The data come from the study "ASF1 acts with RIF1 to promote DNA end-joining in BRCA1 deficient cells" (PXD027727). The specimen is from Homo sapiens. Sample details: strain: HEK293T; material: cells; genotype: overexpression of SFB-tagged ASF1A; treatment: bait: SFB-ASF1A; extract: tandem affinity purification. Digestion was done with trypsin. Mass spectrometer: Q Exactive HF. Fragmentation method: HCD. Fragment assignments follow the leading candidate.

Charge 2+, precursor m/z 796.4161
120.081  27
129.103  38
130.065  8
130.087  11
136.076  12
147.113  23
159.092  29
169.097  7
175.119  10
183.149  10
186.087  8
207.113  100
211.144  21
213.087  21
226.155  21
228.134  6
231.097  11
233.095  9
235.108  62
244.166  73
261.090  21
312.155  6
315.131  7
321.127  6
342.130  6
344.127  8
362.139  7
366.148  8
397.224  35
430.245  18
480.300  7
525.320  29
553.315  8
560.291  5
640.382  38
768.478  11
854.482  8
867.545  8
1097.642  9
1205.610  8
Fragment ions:
a_2	207.113
y_2	244.166
b_2	235.108
y_5	640.382
y_1-H2O	129.103
int. PLW	397.224
W immonium	159.092
y_4-H2O	525.320
F immonium	120.081
y_1	147.113
y_2-H2O	226.155
int. PL	211.144
int. ET-H2O	213.087
int. ME	261.090
y_3	430.245
int. ET	231.097
y_6	768.478
y_1-NH3	130.087
int. PL-CO	183.149
y_9	1097.642
int. ME-CO	233.095
y_7	867.545
int. MET-H2O	344.127
b_3	366.148
int. MET	362.139
Candidates:
* SFMETEVKPLWPK - 99%
Elemental formula: C75H114N16O20S
Intensity explained: 85%
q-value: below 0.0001
From protein: Ubinuclein-2 (UBN2, Q6ZU65)
Location: 640-652
Organism: Homo sapiens
Measured neutral mass: 1590.818 Da
Stretches of unproven order: S1-F2, T5-E6, P9-L10